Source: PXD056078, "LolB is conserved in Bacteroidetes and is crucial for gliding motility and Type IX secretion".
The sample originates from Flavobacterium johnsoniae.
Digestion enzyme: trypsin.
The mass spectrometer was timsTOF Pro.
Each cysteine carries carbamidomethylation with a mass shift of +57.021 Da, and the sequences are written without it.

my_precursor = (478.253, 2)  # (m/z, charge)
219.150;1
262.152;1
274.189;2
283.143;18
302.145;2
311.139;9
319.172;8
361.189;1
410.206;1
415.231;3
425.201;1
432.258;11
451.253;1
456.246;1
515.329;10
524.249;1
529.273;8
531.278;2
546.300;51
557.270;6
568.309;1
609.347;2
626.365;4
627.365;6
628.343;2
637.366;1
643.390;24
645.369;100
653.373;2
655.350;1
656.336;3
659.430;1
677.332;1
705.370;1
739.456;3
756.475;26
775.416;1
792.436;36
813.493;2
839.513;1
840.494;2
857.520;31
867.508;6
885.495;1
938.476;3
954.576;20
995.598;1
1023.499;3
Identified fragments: [(262.15, "y2"), (319.17, "y3"), (432.26, "y4"), (546.30, "y5"), (645.37, "y6"), (792.44, "y7"), (311.14, "b2"), (410.21, "b3"), (524.25, "b4"), (302.15, "y3-NH3"), (415.23, "y4-NH3"), (529.27, "y5-NH3"), (627.37, "y6-H2O"), (628.34, "y6-NH3"), (775.42, "y7-NH3"), (677.33, "b6-NH3"), (283.14, "a2"), (361.19, "int(FVN)")]
Peptide: YFVNIGSR
Probability correct: 0.99
PTMs: none
Elemental formula: C44H66N12O12
Calculated monoisotopic mass: 954.4923 Da
Share of listed intensity explained: 61%
Measured neutral mass: 954.491 Da
Order not shown by the fragments: S7-R8
Further peaks fit a co-eluting peptide: PTIQQLVR (2+, m/z 477.79): y2 274.19, y4 515.33, b5 568.31, y5 643.39, y6 756.48, y7 857.52